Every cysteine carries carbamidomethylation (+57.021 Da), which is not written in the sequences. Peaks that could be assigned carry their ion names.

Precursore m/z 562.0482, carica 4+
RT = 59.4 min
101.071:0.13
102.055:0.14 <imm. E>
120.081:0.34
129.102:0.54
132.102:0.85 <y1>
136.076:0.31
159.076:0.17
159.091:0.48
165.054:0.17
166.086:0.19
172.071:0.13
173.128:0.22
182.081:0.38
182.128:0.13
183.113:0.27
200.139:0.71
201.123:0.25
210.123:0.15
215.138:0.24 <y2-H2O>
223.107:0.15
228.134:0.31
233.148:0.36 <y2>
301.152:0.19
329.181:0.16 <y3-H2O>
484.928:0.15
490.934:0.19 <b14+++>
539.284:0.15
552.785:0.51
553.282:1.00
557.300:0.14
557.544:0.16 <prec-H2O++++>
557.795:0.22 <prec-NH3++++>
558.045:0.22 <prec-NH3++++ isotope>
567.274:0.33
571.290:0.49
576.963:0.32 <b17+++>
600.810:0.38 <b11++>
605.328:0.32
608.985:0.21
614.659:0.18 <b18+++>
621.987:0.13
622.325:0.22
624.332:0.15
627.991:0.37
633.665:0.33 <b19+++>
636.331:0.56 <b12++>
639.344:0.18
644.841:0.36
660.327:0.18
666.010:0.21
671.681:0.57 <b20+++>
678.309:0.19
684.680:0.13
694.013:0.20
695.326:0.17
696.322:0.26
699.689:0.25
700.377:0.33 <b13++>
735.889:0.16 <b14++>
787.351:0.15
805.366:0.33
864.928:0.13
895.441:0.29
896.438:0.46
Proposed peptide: LARTIGDRMGEAKASGNLGNTL
Probability correct: 0.90
Not ruled out: none
Modifications: none | Calculated mass: 2244.1645 Da | Precursor mass error: -0.3 ppm | Share of listed intensity explained: 29% | Bonds covered: 9 of 21 | From protein: G-protein-signaling modulator 1 (GPSM1, Q86YR5) | Position in protein: 95-116 | Measured neutral mass: 2244.164 Da | Order taken from the database: L1-E11, S15-N17

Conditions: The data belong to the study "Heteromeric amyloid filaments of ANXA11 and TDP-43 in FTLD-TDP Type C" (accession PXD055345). The analysed material came from Homo sapiens. Recorded for this sample: material: prefrontal cortex, sarkosyl-insoluble filament extract; clinical group: FTLD-TDP type C; extract: sarkosyl-insoluble, chymotrypsin digest; fraction: 1. Proteolysis: chymotrypsin. Precursors were fragmented using HCD; instrument: Q Exactive Plus.